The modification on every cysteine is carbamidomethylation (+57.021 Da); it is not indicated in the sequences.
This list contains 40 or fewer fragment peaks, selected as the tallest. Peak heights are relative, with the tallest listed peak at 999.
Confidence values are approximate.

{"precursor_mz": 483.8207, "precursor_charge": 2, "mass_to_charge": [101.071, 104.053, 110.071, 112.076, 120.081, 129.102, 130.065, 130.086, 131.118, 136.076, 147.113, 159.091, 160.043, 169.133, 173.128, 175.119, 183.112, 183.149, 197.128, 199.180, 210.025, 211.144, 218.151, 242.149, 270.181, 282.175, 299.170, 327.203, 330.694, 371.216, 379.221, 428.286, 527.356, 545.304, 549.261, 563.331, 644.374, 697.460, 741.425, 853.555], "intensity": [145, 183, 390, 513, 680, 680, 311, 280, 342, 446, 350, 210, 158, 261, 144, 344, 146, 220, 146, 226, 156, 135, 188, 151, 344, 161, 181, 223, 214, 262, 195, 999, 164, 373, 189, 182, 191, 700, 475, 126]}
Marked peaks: 147.113 [y1] | 218.151 [y2] | 428.286 [y4] | 527.356 [y5] | 697.460 [y7] | 853.555 [y8] | 270.181 [b2] | 327.203 [b3] | 129.102 [y1-H2O] | 130.086 [y1-NH3]
Matches:
  LK(fo)GIVPLAK	very likely, 90%
Modifications: formylation on K2
Molecular formula: C46H83N11O11
Precursor error: -0.5 ppm
Bond coverage: 7 of 8
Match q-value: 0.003
Protein: Protein disulfide-isomerase A3 (Pdia3, P27773)
Position in protein: 74-82
Organism: Mus musculus
Neutral mass: 965.627 Da

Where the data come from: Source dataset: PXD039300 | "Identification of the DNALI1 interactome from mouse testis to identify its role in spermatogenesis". The biological material was derived from Mus musculus. Sample details: material: testis; genotype: wild type; treatment: anti-DNALI1 immunoprecipitation; extract: anti-DNALI1 immunoprecipitate; method: Orbitrap Fusion HCD DDA. Enzymatic digestion was performed using trypsin. The software merged each recognised isotope cluster into one peak at charge 1.